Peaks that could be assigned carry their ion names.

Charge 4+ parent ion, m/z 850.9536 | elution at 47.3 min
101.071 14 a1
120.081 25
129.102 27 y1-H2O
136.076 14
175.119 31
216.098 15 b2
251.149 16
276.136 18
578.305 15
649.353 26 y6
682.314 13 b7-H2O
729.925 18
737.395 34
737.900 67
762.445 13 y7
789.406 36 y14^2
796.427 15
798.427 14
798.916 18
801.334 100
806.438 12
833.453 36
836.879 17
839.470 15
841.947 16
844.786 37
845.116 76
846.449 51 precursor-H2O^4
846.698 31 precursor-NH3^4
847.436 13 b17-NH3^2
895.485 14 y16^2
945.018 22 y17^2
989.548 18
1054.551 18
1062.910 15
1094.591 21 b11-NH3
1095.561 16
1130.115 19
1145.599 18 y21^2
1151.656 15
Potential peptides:
- QSLGENAKIAVTNGEVVITETEQNILDASKTK | 90%
Modified residues: none; Chemical formula: C144H246N40O54; Error: +3.5 ppm; Matched intensity: 31%; Bond coverage: 7 of 31; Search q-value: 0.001; Source protein: Uncharacterized protein (Celly_2765, F0RB05); Species: Cellulophaga lytica; Neutral mass: 3399.785 Da

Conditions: The study's record names Cellulophaga lytica and Pseudosulfitobacter pseudonitzschiae. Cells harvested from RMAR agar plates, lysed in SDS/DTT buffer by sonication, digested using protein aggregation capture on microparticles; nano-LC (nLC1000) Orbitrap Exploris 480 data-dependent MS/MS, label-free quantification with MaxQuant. Sample conditions: material: cells from agar colonies; medium: RMAR agar (1.2% agar). Digest: trypsin. MS2 spectra: HCD, acquired on Orbitrap Exploris 480.